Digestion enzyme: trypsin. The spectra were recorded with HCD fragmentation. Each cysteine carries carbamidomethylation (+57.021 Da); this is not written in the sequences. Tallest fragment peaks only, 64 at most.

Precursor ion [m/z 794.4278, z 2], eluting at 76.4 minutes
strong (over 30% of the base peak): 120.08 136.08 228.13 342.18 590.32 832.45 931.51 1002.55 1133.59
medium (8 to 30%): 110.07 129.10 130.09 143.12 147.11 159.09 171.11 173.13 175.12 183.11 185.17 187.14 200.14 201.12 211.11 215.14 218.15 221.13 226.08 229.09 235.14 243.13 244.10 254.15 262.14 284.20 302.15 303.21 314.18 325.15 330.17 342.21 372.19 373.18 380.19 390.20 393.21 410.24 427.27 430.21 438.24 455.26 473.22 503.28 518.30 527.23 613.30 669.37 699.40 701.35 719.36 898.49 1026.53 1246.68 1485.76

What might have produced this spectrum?
LNNIMAVIESIQDK, probability 99%

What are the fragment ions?
y1-H2O (129.10), y1-NH3 (130.09), AV-CO internal (143.12), y1 (147.11), AV internal (171.11), SI-CO internal (173.13), SI-H2O internal (183.11), a2 (200.14), SI internal (201.12), b2-NH3 (211.11), IE-CO internal (215.14), b2 (228.13), NN internal (229.09), IE internal (243.13), y2 (262.14), AVI internal (284.20), MAV internal (302.15), a3 (314.18), b3-NH3 (325.15), IES internal (330.17), b3 (342.18), y3-H2O (372.19), y3-NH3 (373.18), y3 (390.20), a4 (427.27), NIMA internal (430.21), b4-NH3 (438.24), b4 (455.26), NNIM internal (473.22), y4 (503.28), y5 (590.32), y6-H2O (701.35), y6 (719.36), y7 (832.45), y8 (931.51), y9 (1002.55), y10 (1133.59), y11 (1246.68)

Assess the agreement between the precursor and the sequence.
The computed m/z is 794.4242; the error is therefore +4.6 ppm.

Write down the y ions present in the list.
y1, y2, y3, y4, y5, y6, y7, y8, y9, y10 and y11.

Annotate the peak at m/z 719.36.
The peak at m/z 719.36 is y6: the last 6 residues (ESIQDK), charge 1+.